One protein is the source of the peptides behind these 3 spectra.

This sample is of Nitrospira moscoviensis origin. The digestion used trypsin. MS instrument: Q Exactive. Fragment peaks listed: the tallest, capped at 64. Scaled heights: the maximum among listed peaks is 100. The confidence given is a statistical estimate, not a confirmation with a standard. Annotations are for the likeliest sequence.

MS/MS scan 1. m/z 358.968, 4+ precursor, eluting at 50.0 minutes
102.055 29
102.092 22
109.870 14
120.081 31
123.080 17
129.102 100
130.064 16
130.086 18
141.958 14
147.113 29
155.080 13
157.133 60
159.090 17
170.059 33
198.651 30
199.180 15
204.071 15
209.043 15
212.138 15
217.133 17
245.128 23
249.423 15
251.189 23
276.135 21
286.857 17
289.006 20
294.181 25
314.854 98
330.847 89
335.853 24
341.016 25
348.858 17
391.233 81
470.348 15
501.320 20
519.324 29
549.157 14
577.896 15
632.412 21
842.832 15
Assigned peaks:
147.11  y1
294.18  y2
391.23  y3
519.32  y4
632.41  y5
276.14  b2
129.10  y1-18
130.09  y1-17
501.32  y4-18
212.14  b2-64
102.06  immonium E
120.08  immonium F
Putative peptide: M(ox)KLVEAIIKPFK
Match confidence: 99%
Lower-ranked matches: none close

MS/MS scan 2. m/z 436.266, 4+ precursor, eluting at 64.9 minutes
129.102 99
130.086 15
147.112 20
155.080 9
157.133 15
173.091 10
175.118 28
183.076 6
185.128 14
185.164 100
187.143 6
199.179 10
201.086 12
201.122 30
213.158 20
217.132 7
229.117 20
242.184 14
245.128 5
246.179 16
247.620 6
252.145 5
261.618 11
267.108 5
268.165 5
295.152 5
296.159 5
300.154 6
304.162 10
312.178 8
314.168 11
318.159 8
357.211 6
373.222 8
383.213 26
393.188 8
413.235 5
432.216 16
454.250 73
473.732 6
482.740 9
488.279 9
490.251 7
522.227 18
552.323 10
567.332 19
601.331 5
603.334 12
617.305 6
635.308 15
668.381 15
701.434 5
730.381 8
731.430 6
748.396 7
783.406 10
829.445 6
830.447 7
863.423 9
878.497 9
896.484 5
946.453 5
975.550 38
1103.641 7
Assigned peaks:
147.11  y1
246.18  y2
490.25  y4
603.33  y5
731.43  y6
878.50  y7
975.55  y8
488.28  y8^2+
1103.64  y9
552.32  y9^2+
213.16  b2
413.24  b4
129.10  y1-18
130.09  y1-17
357.21  y3-18
185.16  a2
296.16  int(EAI-18)
300.15  int(VEA)
314.17  int(EAI)
373.22  int(KPF)
601.33  int(PFKLD)
Putative peptide: LVEAIIKPFKLDEVK
Match confidence: 99%
Lower-ranked matches: none close
Probably mixed in: VLPGTHELLDTLAAHR, 4+, precursor 436.49. Ions: y1 175.12, y2 312.18, y3 383.21, y4 454.25, y5 567.33, y6 668.38, y7 783.41

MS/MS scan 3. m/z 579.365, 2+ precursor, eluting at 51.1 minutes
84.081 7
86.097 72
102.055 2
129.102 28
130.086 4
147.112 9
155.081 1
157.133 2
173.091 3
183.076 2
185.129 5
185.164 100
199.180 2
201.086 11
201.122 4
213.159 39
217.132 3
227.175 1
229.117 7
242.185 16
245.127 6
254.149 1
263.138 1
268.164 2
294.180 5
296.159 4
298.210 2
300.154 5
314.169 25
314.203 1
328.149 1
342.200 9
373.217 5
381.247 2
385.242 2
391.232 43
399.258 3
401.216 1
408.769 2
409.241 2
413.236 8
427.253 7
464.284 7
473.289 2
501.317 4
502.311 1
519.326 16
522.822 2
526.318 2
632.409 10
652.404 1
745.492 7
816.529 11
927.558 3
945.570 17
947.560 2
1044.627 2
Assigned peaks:
147.11  y1
294.18  y2
391.23  y3
519.33  y4
632.41  y5
745.49  y6
816.53  y7
408.77  y7^2+
945.57  y8
473.29  y8^2+
522.82  y9^2+
213.16  b2
342.20  b3
413.24  b4
526.32  b5
129.10  y1-18
130.09  y1-17
501.32  y4-18
927.56  y8-18
464.28  y8-18^2+
185.16  a2
314.20  a3
385.24  a4
157.13  int(AI-28)
173.09  int(EA-28)
183.08  int(EA-18)
185.13  int(AI)
199.18  int(II-28)
201.09  int(EA)
201.12  int(VE-28)
217.13  int(PF-28)
227.18  int(II)
229.12  int(VE)
242.19  int(IK)
245.13  int(PF)
296.16  int(EAI-18)
298.21  int(AII)
300.15  int(VEA)
314.17  int(EAI)
427.25  int(EAII)
84.08  immonium K-17
86.10  immonium L/I
102.06  immonium E
Putative peptide: LVEAIIKPFK
Match confidence: 99%
Lower-ranked matches: none close

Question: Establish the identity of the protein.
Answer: Nitrogen regulatory protein PII (glnB, A0A0K2G9Q0).

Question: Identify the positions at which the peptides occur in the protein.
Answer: MKLVEAIIKPFK (1-12), LVEAIIKPFK (3-12), LVEAIIKPFKLDEVK (3-17).

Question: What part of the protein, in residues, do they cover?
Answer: Covered residues: 17/112 (15%).